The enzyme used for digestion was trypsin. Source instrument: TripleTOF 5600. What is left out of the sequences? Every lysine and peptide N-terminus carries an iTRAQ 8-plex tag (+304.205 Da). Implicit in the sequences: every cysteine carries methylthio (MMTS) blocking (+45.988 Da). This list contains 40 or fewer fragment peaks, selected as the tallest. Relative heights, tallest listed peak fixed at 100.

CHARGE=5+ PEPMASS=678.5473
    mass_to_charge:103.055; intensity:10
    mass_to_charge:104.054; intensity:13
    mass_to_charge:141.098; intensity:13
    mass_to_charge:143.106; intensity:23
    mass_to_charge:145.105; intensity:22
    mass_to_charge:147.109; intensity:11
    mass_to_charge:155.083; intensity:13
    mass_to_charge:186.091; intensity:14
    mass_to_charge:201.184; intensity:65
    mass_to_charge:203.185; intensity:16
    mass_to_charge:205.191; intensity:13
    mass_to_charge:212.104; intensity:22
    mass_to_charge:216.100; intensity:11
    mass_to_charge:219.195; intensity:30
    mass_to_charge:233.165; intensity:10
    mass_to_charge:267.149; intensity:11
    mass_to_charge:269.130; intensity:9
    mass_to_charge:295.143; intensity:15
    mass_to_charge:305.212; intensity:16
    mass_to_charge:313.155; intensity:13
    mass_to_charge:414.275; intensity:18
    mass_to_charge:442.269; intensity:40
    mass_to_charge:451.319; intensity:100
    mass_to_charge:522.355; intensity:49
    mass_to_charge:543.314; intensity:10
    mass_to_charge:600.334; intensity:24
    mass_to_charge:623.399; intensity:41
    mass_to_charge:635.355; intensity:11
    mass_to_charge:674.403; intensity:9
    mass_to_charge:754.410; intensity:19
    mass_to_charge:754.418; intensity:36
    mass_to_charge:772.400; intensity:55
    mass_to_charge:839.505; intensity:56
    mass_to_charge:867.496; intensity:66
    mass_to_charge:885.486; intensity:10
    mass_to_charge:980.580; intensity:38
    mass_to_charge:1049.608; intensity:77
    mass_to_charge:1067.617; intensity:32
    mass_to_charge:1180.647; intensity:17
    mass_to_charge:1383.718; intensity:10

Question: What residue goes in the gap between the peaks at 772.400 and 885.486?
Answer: That is a gap of 113.086, so it matches leucine or isoleucine (L/I) (residue mass 113.084).

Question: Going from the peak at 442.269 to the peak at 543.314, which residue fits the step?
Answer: With a residue mass of 101.048, threonine (T) matches the gap of 101.045.

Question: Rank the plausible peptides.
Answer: HTGPGILSMANAGPNTNGSQFFICTAK
Certainty: confident

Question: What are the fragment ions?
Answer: 104.054 is Imm-M, 155.083 is int(GP), 212.104 is int(PN), 267.149 is int(FF-CO), 295.143 is int(FF), 305.212 is intact tag, 414.275 is a1, 442.269 is b1, 451.319 is y1, 522.355 is y2, 543.314 is b2, 600.334 is b3, 623.399 is y3, 635.355 is b10++, 754.418 is b5, 772.400 is y4, 839.505 is a6, 867.496 is b6, 885.486 is y5, 980.580 is b7, 1049.608 is b8-H2O, 1067.617 is b8, 1180.647 is b9-H2O, 1383.718 is b11

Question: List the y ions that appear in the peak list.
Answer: y1, y2, y3, y4 and y5.

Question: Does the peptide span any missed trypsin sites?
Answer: The peptide contains none.

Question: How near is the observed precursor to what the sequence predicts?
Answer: Error +0.4 ppm vs. calculated m/z 678.5470.